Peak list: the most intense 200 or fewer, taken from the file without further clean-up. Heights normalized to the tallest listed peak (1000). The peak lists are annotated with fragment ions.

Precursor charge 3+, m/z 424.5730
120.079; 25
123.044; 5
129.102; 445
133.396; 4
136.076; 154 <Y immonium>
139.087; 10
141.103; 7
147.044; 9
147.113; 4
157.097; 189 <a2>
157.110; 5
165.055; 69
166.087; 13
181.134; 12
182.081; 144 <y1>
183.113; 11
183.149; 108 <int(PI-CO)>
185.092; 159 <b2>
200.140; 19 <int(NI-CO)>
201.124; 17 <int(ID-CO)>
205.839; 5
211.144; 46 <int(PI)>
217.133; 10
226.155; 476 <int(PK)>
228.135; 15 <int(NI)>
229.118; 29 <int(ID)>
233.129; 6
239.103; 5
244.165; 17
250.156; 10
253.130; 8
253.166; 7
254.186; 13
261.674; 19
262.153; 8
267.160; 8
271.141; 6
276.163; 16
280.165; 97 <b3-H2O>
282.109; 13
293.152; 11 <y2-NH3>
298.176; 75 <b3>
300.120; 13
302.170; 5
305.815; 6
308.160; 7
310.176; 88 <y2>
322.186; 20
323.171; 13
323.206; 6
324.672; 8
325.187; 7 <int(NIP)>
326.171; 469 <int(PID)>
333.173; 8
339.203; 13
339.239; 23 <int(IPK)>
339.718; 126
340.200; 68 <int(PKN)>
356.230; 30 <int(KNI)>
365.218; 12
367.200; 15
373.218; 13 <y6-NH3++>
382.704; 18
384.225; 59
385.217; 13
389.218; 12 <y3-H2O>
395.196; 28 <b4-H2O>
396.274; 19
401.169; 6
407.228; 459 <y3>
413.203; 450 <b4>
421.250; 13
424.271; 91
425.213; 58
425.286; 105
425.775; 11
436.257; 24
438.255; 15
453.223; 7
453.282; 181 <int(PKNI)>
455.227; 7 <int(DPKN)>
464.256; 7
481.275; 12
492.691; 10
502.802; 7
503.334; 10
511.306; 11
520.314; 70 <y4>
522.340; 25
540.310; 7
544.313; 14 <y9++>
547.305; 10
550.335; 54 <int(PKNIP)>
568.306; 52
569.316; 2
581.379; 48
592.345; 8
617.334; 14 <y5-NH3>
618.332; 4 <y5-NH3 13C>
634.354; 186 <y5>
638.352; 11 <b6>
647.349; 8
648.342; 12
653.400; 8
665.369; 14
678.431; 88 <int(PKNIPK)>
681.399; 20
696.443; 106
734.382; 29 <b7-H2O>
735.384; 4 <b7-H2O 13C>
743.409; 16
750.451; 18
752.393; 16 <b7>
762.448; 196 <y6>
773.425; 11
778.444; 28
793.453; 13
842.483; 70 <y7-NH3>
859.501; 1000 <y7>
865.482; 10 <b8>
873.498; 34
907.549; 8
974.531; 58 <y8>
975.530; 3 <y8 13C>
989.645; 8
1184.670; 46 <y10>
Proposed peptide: SPIDPKNIPKY
Reliability: near certain, 99%
Lower-ranked matches: none
Modified residues: none
Theoretical neutral mass: 1270.6921 Da
Matched intensity: 73%
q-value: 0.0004
Protein's organism: Homo sapiens
Residues whose order the peaks leave open: none

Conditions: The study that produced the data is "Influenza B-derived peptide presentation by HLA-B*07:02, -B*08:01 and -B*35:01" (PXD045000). Sample source (organism): Homo sapiens. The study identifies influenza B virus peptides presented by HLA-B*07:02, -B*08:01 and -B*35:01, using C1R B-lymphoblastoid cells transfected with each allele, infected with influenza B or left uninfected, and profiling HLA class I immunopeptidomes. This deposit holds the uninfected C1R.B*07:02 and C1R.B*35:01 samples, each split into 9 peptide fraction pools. Sample conditions: strain: C1R.B*35:01; material: B-lymphoblastoid cells; genotype: transfected with HLA-B*35:01; treatment: uninfected; extract: HLA class I peptides immunopurified with W6/32 antibody; fraction: pool 5. Note that the peptides were measured with no protease digestion. Instrument = Q Exactive.